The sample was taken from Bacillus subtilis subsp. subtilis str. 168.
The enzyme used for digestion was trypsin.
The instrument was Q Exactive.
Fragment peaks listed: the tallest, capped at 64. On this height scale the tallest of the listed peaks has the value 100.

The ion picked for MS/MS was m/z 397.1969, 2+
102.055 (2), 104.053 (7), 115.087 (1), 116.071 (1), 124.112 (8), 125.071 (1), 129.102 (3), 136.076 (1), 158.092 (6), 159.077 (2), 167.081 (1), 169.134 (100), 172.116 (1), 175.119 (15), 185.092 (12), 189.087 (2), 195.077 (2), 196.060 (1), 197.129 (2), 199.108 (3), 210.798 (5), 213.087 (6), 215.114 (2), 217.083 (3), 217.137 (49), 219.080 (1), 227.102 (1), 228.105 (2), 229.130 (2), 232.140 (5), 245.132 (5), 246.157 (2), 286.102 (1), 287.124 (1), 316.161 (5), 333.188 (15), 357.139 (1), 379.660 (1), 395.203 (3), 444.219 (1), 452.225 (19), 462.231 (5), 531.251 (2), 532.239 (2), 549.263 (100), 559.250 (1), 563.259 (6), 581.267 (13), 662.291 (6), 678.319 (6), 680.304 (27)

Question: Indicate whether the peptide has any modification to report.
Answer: No.

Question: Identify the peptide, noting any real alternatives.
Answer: LMSESAR
Probability correct: 0.99
Could also be: none

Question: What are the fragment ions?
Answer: 549.263 y5, 217.137 a2, 680.304 y6, 333.188 y3, 175.119 y1, 104.053 imm(M), 662.291 y6-H2O, 158.092 y1-NH3, 462.231 y4, 245.132 b2, 316.161 y3-NH3, 217.083 internal-SE, 102.055 imm(E), 229.130 y2-NH3, 531.251 y5-H2O, 532.239 y5-NH3, 246.157 y2, 189.087 internal-SE-CO, 159.077 internal-SA, 219.080 internal-MS, 444.219 y4-H2O

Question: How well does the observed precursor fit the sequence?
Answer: Calculated m/z 397.1973 implies an error of -0.9 ppm.